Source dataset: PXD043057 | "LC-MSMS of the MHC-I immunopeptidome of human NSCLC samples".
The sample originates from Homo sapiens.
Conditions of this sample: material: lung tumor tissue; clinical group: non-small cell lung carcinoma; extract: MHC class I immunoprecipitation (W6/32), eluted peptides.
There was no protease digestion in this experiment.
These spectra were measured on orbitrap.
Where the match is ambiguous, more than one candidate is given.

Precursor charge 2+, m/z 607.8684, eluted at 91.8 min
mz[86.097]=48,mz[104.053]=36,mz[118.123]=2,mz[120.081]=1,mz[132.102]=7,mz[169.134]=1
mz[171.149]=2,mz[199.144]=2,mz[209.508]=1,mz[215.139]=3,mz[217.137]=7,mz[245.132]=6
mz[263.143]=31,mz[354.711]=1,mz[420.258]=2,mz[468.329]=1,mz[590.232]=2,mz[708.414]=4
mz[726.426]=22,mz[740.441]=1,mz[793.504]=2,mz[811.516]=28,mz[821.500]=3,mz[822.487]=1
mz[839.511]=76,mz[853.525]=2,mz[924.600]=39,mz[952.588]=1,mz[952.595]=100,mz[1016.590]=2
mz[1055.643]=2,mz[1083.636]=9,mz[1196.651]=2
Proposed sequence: VVIRGNSIIML
Estimated confidence: 0.99
PTMs: none | Formula: C54H99N15O14S | Calculated mass: 1213.7217 Da | Mass error: +0.5 ppm | Explained intensity: 94% | Source protein: Small nuclear ribonucleoprotein G (SNRPG, P62308) | Protein's organism: Homo sapiens | Neutral mass: 1213.722 Da | Order not fixed by the main ion series: I3-R4, G5-S7
Fragment ions:
mz[86.097]=48 "immonium L/I",mz[104.053]=36 "immonium M",mz[118.123]=2 "?",mz[120.081]=1 "?",mz[132.102]=7 "y1",mz[169.134]=1 "?"
mz[171.149]=2 "a2",mz[199.144]=2 "b2",mz[209.508]=1 "?",mz[215.139]=3 "?",mz[217.137]=7 "?",mz[245.132]=6 "y2-H2O"
mz[263.143]=31 "y2",mz[354.711]=1 "b7-H2O^2",mz[420.258]=2 "b8^2",mz[468.329]=1 "b4",mz[590.232]=2 "?",mz[708.414]=4 "b7-H2O"
mz[726.426]=22 "b7",mz[740.441]=1 "?",mz[793.504]=2 "?",mz[811.516]=28 "a8",mz[821.500]=3 "b8-H2O",mz[822.487]=1 "b8-NH3"
mz[839.511]=76 "b8",mz[853.525]=2 "?",mz[924.600]=39 "a9",mz[952.588]=1 "?",mz[952.595]=100 "b9",mz[1016.590]=2 "y9"
mz[1055.643]=2 "a10",mz[1083.636]=9 "b10",mz[1196.651]=2 "?"